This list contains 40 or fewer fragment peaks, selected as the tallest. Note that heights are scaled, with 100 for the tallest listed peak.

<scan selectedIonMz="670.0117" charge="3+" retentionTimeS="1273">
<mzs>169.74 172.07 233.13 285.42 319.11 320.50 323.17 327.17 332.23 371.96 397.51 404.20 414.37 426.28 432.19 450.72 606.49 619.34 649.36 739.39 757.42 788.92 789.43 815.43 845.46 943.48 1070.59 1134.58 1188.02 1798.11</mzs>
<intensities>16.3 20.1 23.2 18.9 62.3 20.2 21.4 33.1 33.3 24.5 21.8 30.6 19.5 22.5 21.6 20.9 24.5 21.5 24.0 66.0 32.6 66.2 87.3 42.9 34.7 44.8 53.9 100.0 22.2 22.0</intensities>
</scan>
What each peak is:
* 1134.58 = y11
* 789.43 = y15++ iso1
* 788.92 = y15++
* 739.39 = y14++
* 319.11 = b3
* 1070.59 = y11-CH4SO
* 845.46 = y16++
* 332.23 = y3
* 404.20 = a4
* 432.19 = b4
* 619.34 = y6
* 172.07 = b2
Hits:
  GNM(ox)LVTNKPTM(ox)GITADGKK (strong, 90%)
Modifications: oxidation on M3 and oxidation on M11
Molecular formula: C83H146N24O29S2
Calculated mass: 2007.0129 Da
Matched intensity: 57%
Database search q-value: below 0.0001
Protein: Hypothetical lipoprotein (Fjoh_1273, A5FKG4)
Organism: Flavobacterium johnsoniae
Precursor neutral mass: 2007.013 Da
Order taken from the database: G1-N2, T6-K8, P9-I13, T14-D16, G17-K19

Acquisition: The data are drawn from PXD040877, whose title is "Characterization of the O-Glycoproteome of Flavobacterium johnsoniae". The sample was taken from Flavobacterium johnsoniae UW101. Conditions of this sample: strain: UW101; extract: SDS-PAGE gel bands, trypsin digest. The protease here was trypsin. What were the spectra measured on? Orbitrap Fusion Lumos.